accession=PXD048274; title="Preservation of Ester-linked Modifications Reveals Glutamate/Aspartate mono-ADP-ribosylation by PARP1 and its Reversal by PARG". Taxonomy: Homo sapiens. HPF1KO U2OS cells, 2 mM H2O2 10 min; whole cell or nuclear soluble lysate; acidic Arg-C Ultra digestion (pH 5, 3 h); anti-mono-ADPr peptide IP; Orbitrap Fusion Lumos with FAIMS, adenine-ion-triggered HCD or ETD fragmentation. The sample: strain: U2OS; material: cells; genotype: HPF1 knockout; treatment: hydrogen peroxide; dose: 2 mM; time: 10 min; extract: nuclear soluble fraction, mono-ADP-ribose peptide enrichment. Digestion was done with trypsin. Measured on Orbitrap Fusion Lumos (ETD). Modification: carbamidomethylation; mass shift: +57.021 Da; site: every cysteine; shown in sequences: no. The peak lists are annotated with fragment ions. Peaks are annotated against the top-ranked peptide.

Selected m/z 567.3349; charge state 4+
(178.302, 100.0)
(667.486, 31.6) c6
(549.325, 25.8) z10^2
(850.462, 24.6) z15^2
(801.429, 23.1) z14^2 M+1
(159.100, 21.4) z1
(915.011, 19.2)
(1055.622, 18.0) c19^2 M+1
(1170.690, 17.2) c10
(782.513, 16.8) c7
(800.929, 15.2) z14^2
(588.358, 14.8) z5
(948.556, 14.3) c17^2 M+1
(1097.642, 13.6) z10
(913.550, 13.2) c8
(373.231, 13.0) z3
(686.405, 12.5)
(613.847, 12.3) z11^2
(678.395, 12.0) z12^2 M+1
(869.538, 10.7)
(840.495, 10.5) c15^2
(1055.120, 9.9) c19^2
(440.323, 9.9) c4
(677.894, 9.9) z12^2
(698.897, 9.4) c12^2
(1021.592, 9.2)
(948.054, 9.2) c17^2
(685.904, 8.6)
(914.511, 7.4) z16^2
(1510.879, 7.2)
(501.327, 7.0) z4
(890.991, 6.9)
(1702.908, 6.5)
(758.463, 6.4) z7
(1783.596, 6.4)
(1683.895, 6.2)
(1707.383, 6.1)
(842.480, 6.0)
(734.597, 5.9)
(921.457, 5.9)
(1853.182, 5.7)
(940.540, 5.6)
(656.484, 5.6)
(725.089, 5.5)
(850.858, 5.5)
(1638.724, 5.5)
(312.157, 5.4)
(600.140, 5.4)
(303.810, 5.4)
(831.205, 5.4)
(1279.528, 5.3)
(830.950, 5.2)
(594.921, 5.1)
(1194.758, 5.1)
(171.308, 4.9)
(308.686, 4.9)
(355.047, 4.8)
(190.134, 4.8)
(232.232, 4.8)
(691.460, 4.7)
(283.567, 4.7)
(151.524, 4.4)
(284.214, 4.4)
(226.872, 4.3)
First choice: IPLVKVDMKEEPLAVSKLTR
Match confidence: 99%
Other possibilities: none
Molecular formula: C102H180N26O29S
Calculated monoisotopic mass: 2265.3130 Da
Matched intensity: 52%
Bond coverage: 13 of 19
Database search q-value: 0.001
Protein: Proliferation marker protein Ki-67 (MKI67, P46013)
Residues: 2484-2503
Species: Homo sapiens
Neutral mass: 2265.310 Da
Residues whose order the peaks leave open: I1-V4, E11-P12, A14-V15, L18-T19